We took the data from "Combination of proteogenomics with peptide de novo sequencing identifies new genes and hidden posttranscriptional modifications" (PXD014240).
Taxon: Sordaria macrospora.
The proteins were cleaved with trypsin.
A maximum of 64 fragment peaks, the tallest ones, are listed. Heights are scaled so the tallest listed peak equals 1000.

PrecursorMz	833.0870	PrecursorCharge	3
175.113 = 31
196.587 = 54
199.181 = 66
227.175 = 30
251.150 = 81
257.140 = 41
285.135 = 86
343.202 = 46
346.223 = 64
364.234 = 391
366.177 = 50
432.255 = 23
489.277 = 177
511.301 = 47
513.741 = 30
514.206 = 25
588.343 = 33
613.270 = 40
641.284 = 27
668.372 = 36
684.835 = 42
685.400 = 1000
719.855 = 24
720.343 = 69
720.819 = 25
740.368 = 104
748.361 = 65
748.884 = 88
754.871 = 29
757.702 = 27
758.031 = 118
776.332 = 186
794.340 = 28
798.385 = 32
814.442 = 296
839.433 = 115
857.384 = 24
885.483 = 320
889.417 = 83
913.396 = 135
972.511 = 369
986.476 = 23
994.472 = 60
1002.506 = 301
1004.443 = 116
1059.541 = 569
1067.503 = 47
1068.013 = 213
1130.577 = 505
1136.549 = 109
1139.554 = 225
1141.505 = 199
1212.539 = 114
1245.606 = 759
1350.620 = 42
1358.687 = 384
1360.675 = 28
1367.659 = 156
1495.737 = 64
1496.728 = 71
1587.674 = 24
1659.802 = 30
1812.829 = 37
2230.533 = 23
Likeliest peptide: LLHFNDVYHLDASSAEPVGGISR (confidence 99%)
Chemical formula: C111H169N31O35
Precursor error: -0.2 ppm
Explained intensity: 76%
Cleavages seen: 17 of 22
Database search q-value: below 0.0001
From protein: 5'-nucleotidase (SMACR_07294, A0A8S8ZNS7)
Position in protein: 39-61
Organism: Sordaria macrospora
Measured neutral mass: 2496.239 Da
Residues the ladder does not order: N5-D6, G20-R23
Annotation: 199.181 a2, 227.175 b2, 251.150 internal-LH, 257.140 internal-HF-CO, 285.135 internal-HF, 343.202 y7²⁺, 346.223 b3-H2O, 364.234 b3, 366.177 internal-HLD, 432.255 y4, 489.277 y5, 511.301 b4, 514.206 internal-HFND, 588.343 y6, 668.372 y7-NH3, 685.400 y7, 719.855 b12²⁺, 740.368 b6, 754.871 b13-NH3²⁺, 798.385 b14-NH3²⁺, 814.442 y8, 839.433 b7, 885.483 y9, 972.511 y10, 1002.506 b8, 1059.541 y11, 1067.503 y20²⁺, 1130.577 y12, 1139.554 b9, 1245.606 y13, 1358.687 y14, 1367.659 b11, 1495.737 y15, 1496.728 y15 isotope, 1812.829 b16